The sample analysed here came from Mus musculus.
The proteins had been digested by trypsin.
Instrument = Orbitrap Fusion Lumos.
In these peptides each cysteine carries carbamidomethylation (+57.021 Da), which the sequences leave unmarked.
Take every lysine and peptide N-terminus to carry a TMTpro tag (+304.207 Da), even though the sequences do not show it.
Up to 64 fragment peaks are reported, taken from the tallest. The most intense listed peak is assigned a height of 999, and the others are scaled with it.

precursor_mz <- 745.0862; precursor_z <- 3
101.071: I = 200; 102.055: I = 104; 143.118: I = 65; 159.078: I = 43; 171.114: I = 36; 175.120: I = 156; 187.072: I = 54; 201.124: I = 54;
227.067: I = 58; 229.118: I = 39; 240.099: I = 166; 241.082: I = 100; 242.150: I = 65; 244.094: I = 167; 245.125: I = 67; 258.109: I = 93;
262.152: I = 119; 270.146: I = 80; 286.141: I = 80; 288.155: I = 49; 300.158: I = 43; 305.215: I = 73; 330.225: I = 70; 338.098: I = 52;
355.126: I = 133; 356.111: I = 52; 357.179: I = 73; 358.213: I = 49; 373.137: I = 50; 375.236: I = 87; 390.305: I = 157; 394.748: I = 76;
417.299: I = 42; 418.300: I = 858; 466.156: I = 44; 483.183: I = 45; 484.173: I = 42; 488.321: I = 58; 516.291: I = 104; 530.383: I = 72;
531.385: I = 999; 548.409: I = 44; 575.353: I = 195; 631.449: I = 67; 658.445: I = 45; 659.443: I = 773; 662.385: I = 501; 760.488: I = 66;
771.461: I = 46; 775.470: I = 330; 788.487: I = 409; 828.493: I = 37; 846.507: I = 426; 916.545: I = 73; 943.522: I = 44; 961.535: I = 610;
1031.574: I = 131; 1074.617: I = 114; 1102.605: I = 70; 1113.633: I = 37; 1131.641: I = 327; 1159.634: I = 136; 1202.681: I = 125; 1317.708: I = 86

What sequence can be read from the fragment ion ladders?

Neutral mass 2232.237 Da (precursor m/z 745.0862, 3+).

y ladder, starting at 19.018 for water plus a proton, read from the C-terminus:
y1 175.120: +156.102 = R
y2 262.152: +87.032 = S
y3 375.236: +113.084 = L/I
y4 488.321: +113.085 = L/I
y5 575.353: +87.032 = S
y6 662.385: +87.032 = S
y7 775.470: +113.085 = L/I
y8 846.507: +71.037 = A
y9 961.535: +115.028 = D
y10 1074.617: +113.082 = L/I
y11 1131.641: +57.024 = G
y12 1202.681: +71.040 = A
y13 1317.708: +115.027 = D
Remaining mass between the last y ion and MH+: 915.54 = a gap (residues unknown)

b series from the N-terminal end, starting value H+ (1.007):
b1 418.300: +417.293 = L/I with the terminal +304.21
b2 531.385: +113.085 = L/I
b3 659.443: +128.058 = Q
b4 788.487: +129.044 = E
b5 916.545: +128.058 = Q
b6 1031.574: +115.029 = D
b7 1102.605: +71.031 = A
b8 1159.634: +57.029 = G

The matched peptide reads IIQEQDAGLDALSSIISR and has a calculated mass of 2232.229 Da. The ladders do not distinguish L from I.

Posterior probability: 99%
Explained peaks: 101.071 = Imm-Q | 102.055 = Imm-E | 143.118 = internal GL-CO | 159.078 = internal DA-CO | 171.114 = internal GL | 175.120 = y1 | 187.072 = internal DA | 201.124 = internal LS | 229.118 = internal LD | 240.099 = internal QE-H2O | 242.150 = internal IQ | 244.094 = internal QD | 245.125 = y2-NH3 | 258.109 = internal QE | 262.152 = y2 | 270.146 = internal LSS-H2O | 286.141 = internal GLD | 288.155 = internal LSS | 300.158 = internal LDA | 305.215 = cleaved tag | 355.126 = internal EQD-H2O | 357.179 = internal DAGL | 358.213 = y3-NH3 | 373.137 = internal EQD | 375.236 = y3 | 390.305 = a1 | 418.300 = b1 | 488.321 = y4 | 531.385 = b2 | 575.353 = y5 | 631.449 = a3 | 659.443 = b3 | 662.385 = y6 | 760.488 = a4 | 771.461 = b4-NH3 | 775.470 = y7 | 788.487 = b4 | 828.493 = y8-H2O | 846.507 = y8 | 916.545 = b5 | 943.522 = y9-H2O | 961.535 = y9 | 1031.574 = b6 | 1074.617 = y10 | 1102.605 = b7 | 1113.633 = y11-H2O | 1131.641 = y11 | 1159.634 = b8 | 1202.681 = y12 | 1317.708 = y13